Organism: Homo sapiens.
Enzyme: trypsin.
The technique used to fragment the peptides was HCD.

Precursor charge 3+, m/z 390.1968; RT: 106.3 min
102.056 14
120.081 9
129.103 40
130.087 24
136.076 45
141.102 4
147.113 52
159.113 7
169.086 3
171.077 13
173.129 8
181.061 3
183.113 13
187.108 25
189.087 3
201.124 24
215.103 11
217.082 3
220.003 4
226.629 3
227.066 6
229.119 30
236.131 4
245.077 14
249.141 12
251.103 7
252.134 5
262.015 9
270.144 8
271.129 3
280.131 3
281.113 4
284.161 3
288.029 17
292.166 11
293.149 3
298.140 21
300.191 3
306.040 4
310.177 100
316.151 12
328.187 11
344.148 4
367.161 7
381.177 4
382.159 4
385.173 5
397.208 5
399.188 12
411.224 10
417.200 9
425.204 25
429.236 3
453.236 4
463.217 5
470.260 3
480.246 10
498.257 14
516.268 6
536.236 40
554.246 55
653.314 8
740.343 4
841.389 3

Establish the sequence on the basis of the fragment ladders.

The neutral mass of the precursor (m/z 390.1968, 3+) is 1167.569 Da.

y-ion series, C-terminus onward, starting at 19.018 (water plus a proton):
y1 147.113: +128.095 = K
y2 310.177: +163.064 = Y
y3 425.204: +115.027 = D
y4 554.246: +129.042 = E
y5 653.314: +99.068 = V
y6 740.343: +87.029 = S
y7 841.389: +101.046 = T
Delta mass, final y ion to intact peptide (MH+): 327.19 = an open gap

The b ladder begins at 1.007 (a proton) and is read from the N-terminus:
b2 229.119: +228.112 = a gap, perhaps D + L/I, or E + V, or M + P
b3 328.187: +99.068 = V
b4 429.236: +101.049 = T
b5 516.268: +87.032 = S

These steps get as far as [228.112 Da]VTSVEDYK, leaving the gaps open.

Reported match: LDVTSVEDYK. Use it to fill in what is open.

228.112 = LD (calculated 228.111)
Calculated mass 1167.566 Da; observed 1167.569 Da.

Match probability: 0.99
Peak labels: Imm-E 102.056 | y1-H2O 129.103 | y1-NH3 130.087 | Imm-Y 136.076 | y1 147.113 | internal SV-CO 159.113 | internal TS-H2O 171.077 | internal SV 187.108 | internal TS 189.087 | a2 201.124 | internal DV 215.103 | internal ED-CO 217.082 | internal ED-H2O 227.066 | b2 229.119 | internal ED 245.077 | y2-H2O 292.166 | y2-NH3 293.149 | internal DVT-H2O 298.140 | a3 300.191 | y2 310.177 | internal DVT 316.151 | b3 328.187 | internal VED 344.148 | b4-H2O 411.224 | internal TSVE 417.200 | y3 425.204 | b4 429.236 | b5-H2O 498.257 | b5 516.268 | y4-H2O 536.236 | y4 554.246 | y5 653.314 | y6 740.343 | y7 841.389